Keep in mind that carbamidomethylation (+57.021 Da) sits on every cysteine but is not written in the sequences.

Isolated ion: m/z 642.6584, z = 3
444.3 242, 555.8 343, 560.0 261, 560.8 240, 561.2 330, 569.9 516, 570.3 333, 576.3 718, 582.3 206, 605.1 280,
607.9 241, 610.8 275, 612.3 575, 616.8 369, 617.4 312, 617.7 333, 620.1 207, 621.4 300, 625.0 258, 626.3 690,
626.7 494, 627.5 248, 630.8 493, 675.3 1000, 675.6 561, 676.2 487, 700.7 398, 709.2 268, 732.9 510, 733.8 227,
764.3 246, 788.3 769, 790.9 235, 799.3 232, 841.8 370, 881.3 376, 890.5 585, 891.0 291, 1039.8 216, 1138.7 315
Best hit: TRAETFGFEVIVDDAQK [99%]
Elemental formula: C85H132N22O29 | Theoretical neutral mass: 1924.9531 Da | Explained intensity: 36% | From protein: Glycine dehydrogenase (decarboxylating) (gcvP, Q8XD33) | Location: 189-205 | Taxon: Escherichia coli | Order taken from the database: T1-A3, E4-F6, F8-V10, D13-Q16
Explained peaks:
444.3 242 (y8++ or y4-NH3), 555.8 343 (unknown), 560.0 261 (unknown), 560.8 240 (unknown), 561.2 330 (unknown), 569.9 516 (b10++), 570.3 333 (unknown), 576.3 718 (y5), 582.3 206 (y10++), 605.1 280 (unknown),
607.9 241 (unknown), 610.8 275 (y11++), 612.3 575 (unknown), 616.8 369 (unknown), 617.4 312 (unknown), 617.7 333 (unknown), 620.1 207 (unknown), 621.4 300 (unknown), 625.0 258 (unknown), 626.3 690 (b11++),
626.7 494 (unknown), 627.5 248 (unknown), 630.8 493 (unknown), 675.3 1000 (y6), 675.6 561 (unknown), 676.2 487 (unknown), 700.7 398 (unknown), 709.2 268 (unknown), 732.9 510 (unknown), 733.8 227 (unknown),
764.3 246 (unknown), 788.3 769 (y7), 790.9 235 (unknown), 799.3 232 (y14++), 841.8 370 (unknown), 881.3 376 (unknown), 890.5 585 (b16++), 891.0 291 (unknown), 1039.8 216 (unknown), 1138.7 315 (b10)

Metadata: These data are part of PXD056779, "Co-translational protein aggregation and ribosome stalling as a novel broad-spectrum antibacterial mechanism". organism=Escherichia coli. The protease used was trypsin. Tandem mass spectra were obtained on LTQ Orbitrap Elite. Low-resolution MS/MS; allow 0.5 m/z on fragment masses.